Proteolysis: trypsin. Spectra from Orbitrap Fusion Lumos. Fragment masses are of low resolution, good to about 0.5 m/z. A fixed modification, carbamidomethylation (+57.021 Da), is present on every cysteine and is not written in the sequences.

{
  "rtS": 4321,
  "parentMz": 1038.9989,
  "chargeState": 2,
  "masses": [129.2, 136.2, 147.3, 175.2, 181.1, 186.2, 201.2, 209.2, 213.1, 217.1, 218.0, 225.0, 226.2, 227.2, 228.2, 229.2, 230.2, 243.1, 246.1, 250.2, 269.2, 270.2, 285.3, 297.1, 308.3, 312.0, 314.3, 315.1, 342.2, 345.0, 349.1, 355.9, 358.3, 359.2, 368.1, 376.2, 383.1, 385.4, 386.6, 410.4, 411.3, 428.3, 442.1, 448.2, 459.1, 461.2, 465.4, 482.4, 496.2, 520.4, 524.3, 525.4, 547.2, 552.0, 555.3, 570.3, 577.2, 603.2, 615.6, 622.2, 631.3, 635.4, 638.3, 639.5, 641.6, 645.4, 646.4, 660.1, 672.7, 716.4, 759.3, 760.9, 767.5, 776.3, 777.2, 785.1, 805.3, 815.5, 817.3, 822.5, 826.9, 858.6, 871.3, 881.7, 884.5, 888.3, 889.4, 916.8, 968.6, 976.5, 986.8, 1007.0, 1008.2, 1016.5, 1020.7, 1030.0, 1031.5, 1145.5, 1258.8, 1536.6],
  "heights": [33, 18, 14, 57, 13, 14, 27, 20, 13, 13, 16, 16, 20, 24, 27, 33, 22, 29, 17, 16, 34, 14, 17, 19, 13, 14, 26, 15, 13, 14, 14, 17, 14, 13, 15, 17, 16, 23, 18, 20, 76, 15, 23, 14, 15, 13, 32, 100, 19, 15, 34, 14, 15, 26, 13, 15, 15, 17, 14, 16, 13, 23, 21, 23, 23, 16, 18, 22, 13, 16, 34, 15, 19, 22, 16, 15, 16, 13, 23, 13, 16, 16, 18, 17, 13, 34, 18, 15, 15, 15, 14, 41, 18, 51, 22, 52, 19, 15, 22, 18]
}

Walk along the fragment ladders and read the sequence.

In neutral form, the 2+ precursor at m/z 1038.9989 has a mass of 2075.983 Da.

y series, read from the C-terminus, beginning at water plus a proton (19.018):
y1 175.2: +156.2 = R
y3 385.4: +210.2 = a gap consistent with L/I + P
y4 482.4: +97.0 = P
y5 645.4: +163.0 = Y
y6 759.3: +113.9 = N
y7 888.3: +129.0 = E
y8 1016.5: +128.2 = K/Q
y9 1145.5: +129.0 = E
y10 1258.8: +113.3 = L/I
y12 1536.6: +277.8 = a gap consistent with D + Y, or F + M, or M + M(+15.99)
Last y ion to whole peptide (MH+): 540.4 = a gap that this step does not resolve

Take a proton (1.007) as the start and read the b series from the N-terminus:
b2 186.2: +185.2 = a gap consistent with A + N, or G + K/Q
b3 243.1: +56.9 = G
b4 314.3: +71.2 = A
b5 428.3: +114.0 = N

b 428.3 plus y 1536.6 differs from the neutral mass plus two protons by 113.1 = L/I

These steps get as far as (185.2 Da)GANL(277.8 Da)LE(K/Q)ENYP(210.2 Da)R, leaving the gaps open. L = Leu or Ile.

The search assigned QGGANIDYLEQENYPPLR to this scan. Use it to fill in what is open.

185.2: QG, 185.080 by calculation
277.8: DY, 278.090 by calculation
210.2: PL, 210.137 by calculation
Its calculated mass is 2075.991 Da, and the precursor gives 2075.983.

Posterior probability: 0.99
Explained peaks: 482.4 [y4] | 411.3 [b5-NH3] | 175.2 [y1] | 1030.0 [parent-H2O 2+] | 1016.5 [y8] | 524.3 [b6-NH3] | 888.3 [y7] | 759.3 [y6] | 465.4 [y4-NH3] | 243.1 [b3] | 314.3 [b4] | 385.4 [y3] | 1258.8 [y10] | 638.3 [b7-H2O] | 226.2 [b3-NH3] | 297.1 [b4-NH3] | 1536.6 [y12] | 889.4 [y7 13C] | 136.2 [Y immonium] | 645.4 [y5] | 1145.5 [y9] | 428.3 [b5] | 186.2 [b2] | 525.4 [b6-NH3 13C]